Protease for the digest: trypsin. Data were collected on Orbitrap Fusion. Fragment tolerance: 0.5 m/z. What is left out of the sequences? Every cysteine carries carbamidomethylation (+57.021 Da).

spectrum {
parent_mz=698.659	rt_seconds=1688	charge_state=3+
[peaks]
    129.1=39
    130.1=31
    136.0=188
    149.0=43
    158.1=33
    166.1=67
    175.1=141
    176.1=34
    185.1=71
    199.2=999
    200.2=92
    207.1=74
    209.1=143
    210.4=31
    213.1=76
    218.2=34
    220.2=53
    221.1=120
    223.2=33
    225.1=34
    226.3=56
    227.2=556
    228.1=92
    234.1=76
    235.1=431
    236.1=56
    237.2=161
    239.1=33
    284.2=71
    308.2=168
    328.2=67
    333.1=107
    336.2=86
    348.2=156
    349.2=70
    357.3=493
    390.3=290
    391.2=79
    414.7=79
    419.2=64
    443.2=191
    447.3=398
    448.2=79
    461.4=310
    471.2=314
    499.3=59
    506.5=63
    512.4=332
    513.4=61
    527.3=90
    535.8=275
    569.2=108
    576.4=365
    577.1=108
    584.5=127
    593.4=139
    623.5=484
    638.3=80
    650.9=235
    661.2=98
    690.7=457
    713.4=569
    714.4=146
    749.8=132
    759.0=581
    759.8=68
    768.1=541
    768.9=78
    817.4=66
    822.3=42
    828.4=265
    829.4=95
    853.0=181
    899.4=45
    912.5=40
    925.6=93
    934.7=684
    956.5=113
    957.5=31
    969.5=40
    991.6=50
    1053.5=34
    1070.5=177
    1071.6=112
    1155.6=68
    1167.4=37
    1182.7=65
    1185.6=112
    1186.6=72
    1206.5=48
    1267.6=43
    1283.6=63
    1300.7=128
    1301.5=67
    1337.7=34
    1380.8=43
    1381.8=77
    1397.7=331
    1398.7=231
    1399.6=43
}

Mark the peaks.
175.1 → y1 +R
333.1 → y3 +SA
447.3 → y4 +N
576.4 → y5 +E
713.4 → y6 +H
357.3 → y6++
828.4 → y7 +D
414.7 → y7++
899.4 → y8 +A
956.5 → y9 +G
1070.5 → y10 +N
535.8 → y10++
1185.6 → y11 +D
593.4 → y11++
1300.7 → y12 +D
650.9 → y12++
1397.7 → y13 +P
768.1 → y14++ +H
512.4 → y14+++
817.4 → y15++ +V
853.0 → y16++ +A
569.2 → y16+++
934.7 → y17++ +Y
623.5 → y17+++
661.2 → y18+++ +I
227.2 → b2 +LI
390.3 → b3 +Y
461.4 → b4 +A
1381.8 → b13
1053.5 → y10-NH3
584.5 → y11-H2O++
1283.6 → y12-NH3
759.0 → y14-H2O++
209.1 → b2-H2O
443.2 → b4-H2O
199.2 → a2
136.0 → imm(Y)
391.2 → b3 M+1
448.2 → y4 M+1
714.4 → y6 M+1
829.4 → y7 M+1
957.5 → y9 M+1
1071.6 → y10 M+1
1186.6 → y11 M+1
1301.5 → y12 M+1
1398.7 → y13 M+1

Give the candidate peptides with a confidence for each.
#1 LIYAVHPDDNGADHENSAR, 99%

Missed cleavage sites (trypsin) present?
No.

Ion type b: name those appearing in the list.
b2, b3, b4 and b13.

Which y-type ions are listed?
y1, y3, y4, y5, y6, y7, y8, y9, y10, y11, y12, y13, y14, y15, y16, y17 and y18.

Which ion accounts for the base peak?
The identity of the m/z 199.2 peak is a2: the first 2 residues (LI), charge 1+, minus CO.